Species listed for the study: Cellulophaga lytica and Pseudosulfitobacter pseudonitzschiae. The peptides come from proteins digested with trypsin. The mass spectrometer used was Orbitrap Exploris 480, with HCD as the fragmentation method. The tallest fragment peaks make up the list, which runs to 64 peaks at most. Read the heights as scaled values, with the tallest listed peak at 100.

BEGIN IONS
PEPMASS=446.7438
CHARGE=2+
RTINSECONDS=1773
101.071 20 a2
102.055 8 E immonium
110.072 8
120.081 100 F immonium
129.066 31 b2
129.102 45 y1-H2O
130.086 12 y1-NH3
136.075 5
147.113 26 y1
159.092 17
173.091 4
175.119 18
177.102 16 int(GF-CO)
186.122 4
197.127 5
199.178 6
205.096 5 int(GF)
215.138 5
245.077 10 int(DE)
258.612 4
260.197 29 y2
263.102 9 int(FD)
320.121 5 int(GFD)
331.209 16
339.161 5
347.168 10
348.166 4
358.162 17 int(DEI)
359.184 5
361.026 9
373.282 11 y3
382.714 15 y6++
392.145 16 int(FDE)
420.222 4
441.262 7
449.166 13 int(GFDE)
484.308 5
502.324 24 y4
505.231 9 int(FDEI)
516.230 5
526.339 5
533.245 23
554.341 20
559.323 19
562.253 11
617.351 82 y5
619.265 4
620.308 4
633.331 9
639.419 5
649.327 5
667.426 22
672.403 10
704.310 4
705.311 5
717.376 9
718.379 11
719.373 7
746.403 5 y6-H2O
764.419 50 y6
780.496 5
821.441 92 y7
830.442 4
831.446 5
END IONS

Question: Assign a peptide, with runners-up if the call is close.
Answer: AGFDEILK (0.99)
Likely also present: GRQVLIIIDGVR/3 at m/z 446.95, with 175.119 (y1); 331.209 (y3); 554.341 (b5); 559.323 (y5); 667.426 (b6); 672.403 (y6)